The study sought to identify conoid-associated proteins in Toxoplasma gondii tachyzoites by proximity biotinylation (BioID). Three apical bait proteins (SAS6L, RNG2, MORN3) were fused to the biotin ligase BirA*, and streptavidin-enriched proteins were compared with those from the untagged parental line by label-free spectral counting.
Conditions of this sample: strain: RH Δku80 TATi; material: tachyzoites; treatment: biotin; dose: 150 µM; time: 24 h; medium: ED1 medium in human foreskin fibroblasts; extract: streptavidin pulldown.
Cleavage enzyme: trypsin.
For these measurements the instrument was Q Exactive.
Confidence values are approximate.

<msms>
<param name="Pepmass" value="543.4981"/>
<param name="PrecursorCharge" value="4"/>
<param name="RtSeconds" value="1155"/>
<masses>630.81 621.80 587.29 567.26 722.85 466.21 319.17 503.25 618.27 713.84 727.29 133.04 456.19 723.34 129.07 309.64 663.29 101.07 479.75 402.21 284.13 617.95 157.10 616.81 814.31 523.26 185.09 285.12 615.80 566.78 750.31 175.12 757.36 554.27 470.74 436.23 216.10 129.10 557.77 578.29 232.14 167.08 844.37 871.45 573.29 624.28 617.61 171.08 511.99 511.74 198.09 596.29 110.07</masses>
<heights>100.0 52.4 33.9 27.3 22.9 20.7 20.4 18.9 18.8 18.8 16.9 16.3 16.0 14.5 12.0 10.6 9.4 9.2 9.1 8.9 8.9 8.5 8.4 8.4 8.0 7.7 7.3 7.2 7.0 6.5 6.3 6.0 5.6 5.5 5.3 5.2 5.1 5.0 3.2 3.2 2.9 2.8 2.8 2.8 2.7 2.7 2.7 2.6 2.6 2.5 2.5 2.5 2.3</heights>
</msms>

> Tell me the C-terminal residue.
R = arginine.

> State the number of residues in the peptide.
Residues: 22.

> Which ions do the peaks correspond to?
101.07 [a2], 110.07 [imm(H)], 129.07 [b2], 133.04 [imm(C(cam))], 157.10 [int SP-28], 167.08 [int SP-18], 175.12 [y1], 185.09 [int SP], 198.09 [b3-18], 216.10 [b3], 232.14 [y2], 284.13 [y5^2], 285.12 [b4-18], 319.17 [y3], 402.21 [y4-64], 456.19 [y8^2], 466.21 [y4], 503.25 [y5-64], 567.26 [y5], 578.29 [b13-18^2], 587.29 [b13^2], 618.27 [b19^3], 621.80 [b14-18^2], 624.28 [b7], 630.81 [b14^2], 663.29 [y6-64], 713.84 [b16-18^2], 722.85 [b16^2], 727.29 [y6], 814.31 [y7], 844.37 [b18-18^2]

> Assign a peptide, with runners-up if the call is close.
* GASSPSHRPAGPASPSC[Carbamidomethyl]TM[Oxidation]SGR (confidence 99%)

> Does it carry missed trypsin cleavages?
Zero.